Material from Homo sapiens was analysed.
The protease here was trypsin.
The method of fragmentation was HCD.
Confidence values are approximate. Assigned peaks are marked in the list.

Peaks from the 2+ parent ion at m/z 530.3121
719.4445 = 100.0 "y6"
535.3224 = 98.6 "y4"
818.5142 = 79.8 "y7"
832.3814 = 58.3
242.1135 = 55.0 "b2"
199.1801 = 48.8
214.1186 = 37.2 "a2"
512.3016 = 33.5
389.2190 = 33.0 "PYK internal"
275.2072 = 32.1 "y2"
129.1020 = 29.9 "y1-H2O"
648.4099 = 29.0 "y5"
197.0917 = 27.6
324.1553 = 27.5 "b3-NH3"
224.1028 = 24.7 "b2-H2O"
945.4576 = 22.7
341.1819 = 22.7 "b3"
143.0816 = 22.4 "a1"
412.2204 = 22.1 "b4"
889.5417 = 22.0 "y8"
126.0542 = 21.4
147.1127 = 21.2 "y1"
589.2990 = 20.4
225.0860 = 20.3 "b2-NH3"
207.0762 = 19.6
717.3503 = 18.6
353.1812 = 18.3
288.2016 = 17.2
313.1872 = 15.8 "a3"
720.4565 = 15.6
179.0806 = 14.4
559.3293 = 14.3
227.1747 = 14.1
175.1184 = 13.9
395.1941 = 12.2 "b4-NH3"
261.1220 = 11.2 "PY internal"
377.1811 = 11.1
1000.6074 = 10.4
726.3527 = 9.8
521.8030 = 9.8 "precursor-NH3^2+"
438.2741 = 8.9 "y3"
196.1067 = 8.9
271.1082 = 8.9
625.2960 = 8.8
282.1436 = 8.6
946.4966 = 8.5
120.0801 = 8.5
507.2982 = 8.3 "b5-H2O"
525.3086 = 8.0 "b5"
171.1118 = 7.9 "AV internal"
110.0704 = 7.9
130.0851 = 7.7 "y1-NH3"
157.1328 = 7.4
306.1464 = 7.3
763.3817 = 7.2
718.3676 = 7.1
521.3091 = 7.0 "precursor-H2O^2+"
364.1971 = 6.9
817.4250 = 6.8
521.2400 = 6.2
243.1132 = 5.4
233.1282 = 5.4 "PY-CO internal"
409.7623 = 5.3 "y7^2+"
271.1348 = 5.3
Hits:
* (+42.01)-QAVALPYKK 0.99
Modifications: acetylation on the N-terminus
Calculated mass: 1058.6124 Da
Mass error: -2.6 ppm
Intensity explained: 60%
Backbone bonds with an ion: 8 of 8
Source protein: Mucin-2 (MUC2, Q02817)
Species: Homo sapiens
Measured neutral mass: 1058.610 Da